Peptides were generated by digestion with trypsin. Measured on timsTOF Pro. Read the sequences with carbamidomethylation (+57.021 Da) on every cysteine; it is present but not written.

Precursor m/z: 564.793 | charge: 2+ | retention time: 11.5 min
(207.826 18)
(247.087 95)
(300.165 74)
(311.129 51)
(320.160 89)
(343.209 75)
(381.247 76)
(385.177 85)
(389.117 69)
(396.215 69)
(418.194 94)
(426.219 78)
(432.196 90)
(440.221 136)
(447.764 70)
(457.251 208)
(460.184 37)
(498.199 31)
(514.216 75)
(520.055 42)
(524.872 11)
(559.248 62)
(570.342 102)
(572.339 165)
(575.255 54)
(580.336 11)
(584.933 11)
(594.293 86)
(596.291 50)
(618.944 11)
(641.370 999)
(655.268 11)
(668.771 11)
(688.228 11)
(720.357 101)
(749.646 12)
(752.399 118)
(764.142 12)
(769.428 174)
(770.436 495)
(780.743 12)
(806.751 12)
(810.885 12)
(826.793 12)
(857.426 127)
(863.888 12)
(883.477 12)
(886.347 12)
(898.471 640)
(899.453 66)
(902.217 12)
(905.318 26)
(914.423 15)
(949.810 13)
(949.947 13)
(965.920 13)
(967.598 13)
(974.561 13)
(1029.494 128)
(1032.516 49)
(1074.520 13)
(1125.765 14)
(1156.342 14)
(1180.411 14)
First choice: VMEQAINAPR (prob. 0.99)
PTMs: none
Intensity explained: 53%
Bond coverage: 8 of 9
Order not fixed by the main ion series: P9-R10
Annotated peaks: 343.209 y3, 440.221 y4-17, 457.251 y4, 460.184 MEQA internal, 559.248 b5, 570.342 y5, 641.370 y6, 752.399 y7-17, 769.428 y7, 857.426 b8, 898.471 y8, 1029.494 y9